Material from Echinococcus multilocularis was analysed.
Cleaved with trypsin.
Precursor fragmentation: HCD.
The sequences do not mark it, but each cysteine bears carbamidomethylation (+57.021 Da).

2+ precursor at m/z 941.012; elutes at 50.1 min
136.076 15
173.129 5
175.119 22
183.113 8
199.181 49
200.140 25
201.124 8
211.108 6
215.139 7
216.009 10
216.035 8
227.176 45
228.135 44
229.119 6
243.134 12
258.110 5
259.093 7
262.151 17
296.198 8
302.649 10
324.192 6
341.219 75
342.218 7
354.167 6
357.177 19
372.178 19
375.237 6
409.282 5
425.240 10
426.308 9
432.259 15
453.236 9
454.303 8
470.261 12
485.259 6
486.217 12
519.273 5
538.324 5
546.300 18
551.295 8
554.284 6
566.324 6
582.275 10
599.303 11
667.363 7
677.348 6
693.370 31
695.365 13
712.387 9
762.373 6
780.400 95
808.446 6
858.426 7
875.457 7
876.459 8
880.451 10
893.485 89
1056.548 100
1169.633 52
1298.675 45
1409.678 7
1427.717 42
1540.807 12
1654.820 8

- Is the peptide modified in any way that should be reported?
  Nope.

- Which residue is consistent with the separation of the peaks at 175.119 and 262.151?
  Gap 87.032: serine (S), residue mass 87.032.

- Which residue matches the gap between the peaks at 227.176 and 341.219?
  The match is asparagine (N): gap 114.043, residue mass 114.043.

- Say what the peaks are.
  y1 +R 175.119
y2 +S 262.151
y3 +I 375.237
y4 +G 432.259
y5 +N 546.300
y6 +F 693.370
y7 +S 780.400
y8 +L 893.485
y9 +Y 1056.548
y10 +L 1169.633
y11 +E 1298.675
y12 +E 1427.717
y13 +L 1540.807
b2 +LL 227.176
b3 +N 341.219
b4 +L 454.303
b6 +EE 712.387
y8-NH3 876.459
b3-NH3 324.192
b5-NH3 566.324
b6-NH3 695.365
b7-NH3 808.446
a2 199.181
a4 426.308
internal LS-CO 173.129
internal LS-H2O 183.113
internal LN-CO 200.140
internal LS 201.124
internal LE-CO 215.139
internal LN 228.135
internal LE 243.134
internal EE 259.093
internal LEE-H2O 354.167
internal NLE 357.177
internal LEE 372.178
internal LNLE 470.261
internal LEEL 485.259
internal NLEE 486.217
immonium Y 136.076

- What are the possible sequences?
  LLNLEELYLSFNGISR [0.99]

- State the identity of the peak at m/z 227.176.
  That's b2 at m/z 227.176, in other words the first 2 residues (LL), charge 1+.

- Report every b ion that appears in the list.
  b2, b3, b4 and b6.

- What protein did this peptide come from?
  Protein phosphatase 1 regulatory subunit 7 (EmuJ_000429200, A0A068Y4F4), residues 240 to 255.

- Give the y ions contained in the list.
  y1, y2, y3, y4, y5, y6, y7, y8, y9, y10, y11, y12 and y13.